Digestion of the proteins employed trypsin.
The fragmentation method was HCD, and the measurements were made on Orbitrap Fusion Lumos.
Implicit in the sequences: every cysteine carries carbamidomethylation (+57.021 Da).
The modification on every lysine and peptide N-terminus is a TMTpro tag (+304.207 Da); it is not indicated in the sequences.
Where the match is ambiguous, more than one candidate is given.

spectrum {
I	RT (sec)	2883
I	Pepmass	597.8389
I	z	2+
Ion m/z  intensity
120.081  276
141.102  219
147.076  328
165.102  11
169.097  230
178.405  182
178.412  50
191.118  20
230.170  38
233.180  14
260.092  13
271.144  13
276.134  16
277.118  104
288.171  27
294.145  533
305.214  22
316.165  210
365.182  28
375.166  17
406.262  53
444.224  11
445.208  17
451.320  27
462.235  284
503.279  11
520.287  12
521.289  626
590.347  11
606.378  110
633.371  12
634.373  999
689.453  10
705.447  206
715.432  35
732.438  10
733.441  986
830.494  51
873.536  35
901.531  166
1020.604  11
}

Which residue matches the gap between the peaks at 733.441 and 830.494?
The gap equals 97.053 and corresponds to proline (P), which has a residue mass of 97.053.

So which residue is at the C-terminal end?
Q, that is, glutamine.

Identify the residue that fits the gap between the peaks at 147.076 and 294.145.
Observed difference: 147.069. Matching residue: phenylalanine (F). Residue mass: 147.068.

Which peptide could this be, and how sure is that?
  TDLVPAFQ - very strong

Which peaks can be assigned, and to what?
[(147.076, "y1"), (294.145, "y2"), (365.182, "y3"), (462.235, "y4"), (406.262, "b1"), (521.289, "b2"), (634.373, "b3"), (733.441, "b4"), (830.494, "b5"), (901.531, "b6"), (276.134, "y2-H2O"), (277.118, "y2-NH3"), (444.224, "y4-H2O"), (445.208, "y4-NH3"), (503.279, "b2-H2O"), (715.432, "b4-H2O"), (606.378, "a3"), (705.447, "a4"), (873.536, "a6"), (141.102, "int PA-CO"), (169.097, "int PA"), (316.165, "int PAF"), (120.081, "imm F"), (305.214, "whole tag")]

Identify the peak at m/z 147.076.
Peak m/z 147.076 -> y1: the last residue (Q), charge 1+.